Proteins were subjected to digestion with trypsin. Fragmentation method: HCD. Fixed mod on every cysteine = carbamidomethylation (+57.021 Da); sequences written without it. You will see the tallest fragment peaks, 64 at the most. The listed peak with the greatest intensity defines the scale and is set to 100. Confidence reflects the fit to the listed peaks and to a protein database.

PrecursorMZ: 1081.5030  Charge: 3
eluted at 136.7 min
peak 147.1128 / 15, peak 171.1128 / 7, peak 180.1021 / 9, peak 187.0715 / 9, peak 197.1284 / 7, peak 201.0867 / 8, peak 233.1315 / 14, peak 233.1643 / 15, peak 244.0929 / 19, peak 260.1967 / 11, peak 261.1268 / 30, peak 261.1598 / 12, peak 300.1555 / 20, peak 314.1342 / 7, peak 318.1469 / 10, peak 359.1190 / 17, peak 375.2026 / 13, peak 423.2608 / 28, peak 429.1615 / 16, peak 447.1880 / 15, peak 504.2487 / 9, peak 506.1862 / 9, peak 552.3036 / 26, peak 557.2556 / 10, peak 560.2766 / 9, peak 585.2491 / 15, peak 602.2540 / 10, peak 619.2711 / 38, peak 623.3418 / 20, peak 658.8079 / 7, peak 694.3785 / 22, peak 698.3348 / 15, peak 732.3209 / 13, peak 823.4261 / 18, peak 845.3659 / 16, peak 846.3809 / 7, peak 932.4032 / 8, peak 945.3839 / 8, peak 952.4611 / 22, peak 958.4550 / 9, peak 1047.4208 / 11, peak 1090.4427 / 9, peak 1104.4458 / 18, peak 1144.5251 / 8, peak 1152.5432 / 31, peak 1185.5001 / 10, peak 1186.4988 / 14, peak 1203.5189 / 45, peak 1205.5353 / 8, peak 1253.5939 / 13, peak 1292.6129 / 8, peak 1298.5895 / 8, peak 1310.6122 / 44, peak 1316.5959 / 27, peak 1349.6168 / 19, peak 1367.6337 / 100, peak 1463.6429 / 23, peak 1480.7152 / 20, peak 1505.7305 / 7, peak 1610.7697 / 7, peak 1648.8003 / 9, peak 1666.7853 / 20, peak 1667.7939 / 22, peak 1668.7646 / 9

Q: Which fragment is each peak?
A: 147.1128 (y1 +K) | 260.1967 (y2 +I) | 423.2608 (y3 +Y) | 552.3036 (y4 +E) | 623.3418 (y5 +A) | 694.3785 (y6 +A) | 823.4261 (y7 +E) | 952.4611 (y8 +E) | 1152.5432 (y10 +AE) | 1253.5939 (y11 +T) | 1310.6122 (y12 +G) | 1367.6337 (y13 +G) | 1480.7152 (y14 +I) | 1666.7853 (y16 +GE) | 261.1598 (b2 +LF) | 375.2026 (b3 +N) | 504.2487 (b4 +E) | 619.2711 (b5 +D) | 932.4032 (b8 +PDT) | 1047.4208 (b9 +D) | 1104.4458 (b10 +G) | 1203.5189 (b11 +V) | 1316.5959 (b12 +I) | 1463.6429 (b13 +M(ox)) | 1292.6129 (y12-H2O) | 1349.6168 (y13-H2O) | 602.2540 (b5-NH3) | 1185.5001 (b11-H2O) | 1186.4988 (b11-NH3) | 1298.5895 (b12-H2O) | 233.1643 (a2) | 171.1128 (IG internal) | 187.0715 (GE internal) | 201.0867 (AE internal) | 233.1315 (IM(ox)-CO internal) | 244.0929 (NE internal) | 261.1268 (IM(ox) internal) | 300.1555 (IGE internal) | 314.1342 (PDT internal) | 318.1469 (M(ox)IG internal) | 359.1190 (NED internal) | 429.1615 (DPDT internal) | 447.1880 (M(ox)IGE internal) | 506.1862 (FNED internal) | 585.2491 (PDTDGV internal) | 1667.7939 (y16 isotope)

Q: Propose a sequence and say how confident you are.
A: LFNEDPDTDGVIM(ox)IGEIGGTAEEEAAEYIK (high, 99%)

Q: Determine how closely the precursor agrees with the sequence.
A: Error in ppm: +0.3 (calculated m/z 1081.5026).

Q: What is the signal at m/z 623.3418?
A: You are looking at y5 at m/z 623.3418, which corresponds to the last 5 residues (AEYIK), charge 1+.

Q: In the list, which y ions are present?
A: y1, y2, y3, y4, y5, y6, y7, y8, y10, y11, y12, y13, y14 and y16.